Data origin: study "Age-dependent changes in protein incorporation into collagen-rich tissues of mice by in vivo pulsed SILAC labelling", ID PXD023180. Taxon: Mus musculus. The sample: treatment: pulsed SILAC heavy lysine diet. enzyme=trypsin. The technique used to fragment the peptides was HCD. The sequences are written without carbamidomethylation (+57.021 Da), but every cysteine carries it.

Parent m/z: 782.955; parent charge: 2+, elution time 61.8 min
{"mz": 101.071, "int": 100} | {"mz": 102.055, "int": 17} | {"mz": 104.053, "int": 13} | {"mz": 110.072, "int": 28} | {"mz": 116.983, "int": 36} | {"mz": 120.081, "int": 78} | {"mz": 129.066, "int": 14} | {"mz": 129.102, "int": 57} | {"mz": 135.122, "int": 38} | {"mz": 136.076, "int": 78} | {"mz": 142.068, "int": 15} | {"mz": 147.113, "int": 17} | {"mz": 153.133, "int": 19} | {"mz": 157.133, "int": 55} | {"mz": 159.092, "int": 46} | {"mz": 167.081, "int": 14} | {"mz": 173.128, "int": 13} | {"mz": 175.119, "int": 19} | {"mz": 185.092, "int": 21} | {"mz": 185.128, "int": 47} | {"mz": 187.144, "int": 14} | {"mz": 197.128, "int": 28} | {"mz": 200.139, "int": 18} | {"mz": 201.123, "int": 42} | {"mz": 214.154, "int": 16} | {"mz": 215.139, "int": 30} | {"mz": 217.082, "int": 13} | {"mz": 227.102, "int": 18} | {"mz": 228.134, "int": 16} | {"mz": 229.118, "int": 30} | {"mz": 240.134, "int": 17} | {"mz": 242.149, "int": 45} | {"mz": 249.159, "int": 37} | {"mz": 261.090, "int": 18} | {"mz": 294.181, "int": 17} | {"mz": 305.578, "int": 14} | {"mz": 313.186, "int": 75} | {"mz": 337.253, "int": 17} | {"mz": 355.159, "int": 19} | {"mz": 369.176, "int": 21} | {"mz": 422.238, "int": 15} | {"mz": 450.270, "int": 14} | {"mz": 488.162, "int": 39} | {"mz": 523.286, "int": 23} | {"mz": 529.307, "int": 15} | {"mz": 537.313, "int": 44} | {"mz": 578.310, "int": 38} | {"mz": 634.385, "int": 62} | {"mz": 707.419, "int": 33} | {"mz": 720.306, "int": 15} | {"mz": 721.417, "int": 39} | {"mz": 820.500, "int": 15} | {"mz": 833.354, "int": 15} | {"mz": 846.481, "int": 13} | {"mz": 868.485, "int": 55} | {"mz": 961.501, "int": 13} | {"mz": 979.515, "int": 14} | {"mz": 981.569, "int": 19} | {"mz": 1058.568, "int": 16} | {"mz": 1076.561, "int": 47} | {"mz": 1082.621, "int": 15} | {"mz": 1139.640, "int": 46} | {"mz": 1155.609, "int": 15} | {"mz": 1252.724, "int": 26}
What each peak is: imm Q at 101.071 | imm F at 120.081 | b3 at 313.186 | y6 at 634.385 | a2 at 157.133 | y8 at 868.485 | b2 at 185.128 | y11 at 1139.640 | y7 at 721.417 | y1-18 at 135.122 | y12 at 1252.724 | internal PAEA at 369.176 | y9 at 981.569 | y1 at 153.133 | imm E at 102.055 | y3 at 337.253 | y10 at 1082.621
Ranked matches: {"ALQLGTLFSPAEALK[Label:13C(6)]": "confident"}
Mods: a heavy SILAC label on K15
Elemental formula: C66[13C]6H119N17O21
Bonds covered: 10 of 14
Protein: Enoyl-CoA delta isomerase 1, mitochondrial (Eci1, P42125)
Position in protein: 192-206
Organism: Mus musculus
Measured neutral mass: 1563.895 Da
Order not fixed by the main ion series: A1-L2, P10-E12, A13-L14